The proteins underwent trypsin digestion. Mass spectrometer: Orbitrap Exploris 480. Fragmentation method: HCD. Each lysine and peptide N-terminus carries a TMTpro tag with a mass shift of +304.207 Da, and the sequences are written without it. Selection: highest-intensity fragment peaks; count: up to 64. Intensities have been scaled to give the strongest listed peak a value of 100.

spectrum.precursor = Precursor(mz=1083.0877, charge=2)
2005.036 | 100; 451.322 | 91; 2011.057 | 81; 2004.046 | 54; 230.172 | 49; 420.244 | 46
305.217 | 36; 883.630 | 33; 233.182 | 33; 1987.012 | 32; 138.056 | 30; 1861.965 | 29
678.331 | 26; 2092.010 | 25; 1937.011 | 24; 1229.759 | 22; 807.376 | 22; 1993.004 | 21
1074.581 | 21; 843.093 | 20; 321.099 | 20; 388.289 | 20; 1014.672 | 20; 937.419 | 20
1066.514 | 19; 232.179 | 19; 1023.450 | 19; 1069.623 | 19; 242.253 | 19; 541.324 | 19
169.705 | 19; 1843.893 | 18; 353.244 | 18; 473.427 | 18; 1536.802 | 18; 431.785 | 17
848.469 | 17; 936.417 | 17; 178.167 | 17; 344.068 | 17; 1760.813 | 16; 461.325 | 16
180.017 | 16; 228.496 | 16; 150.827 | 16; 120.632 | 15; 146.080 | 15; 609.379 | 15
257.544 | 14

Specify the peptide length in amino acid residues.
10 residues long.

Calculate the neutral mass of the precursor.
Mass (neutral) 2164.161 Da, computed as (m/z − 1.00728) × 2.

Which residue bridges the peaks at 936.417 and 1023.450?
They sit 87.033 apart, and that matches serine (S) (residue mass 87.032).

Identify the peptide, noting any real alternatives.
DEEEESQMKK (almost certain, 99%)

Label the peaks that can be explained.
305.217,whole tag
420.244,b1
451.322,y1
678.331,b3
807.376,b4
883.630,y2
936.417,b5
937.419,b5 M+1
1014.672,y3
1023.450,b6
1074.581,parent-NH3²⁺
1229.759,y5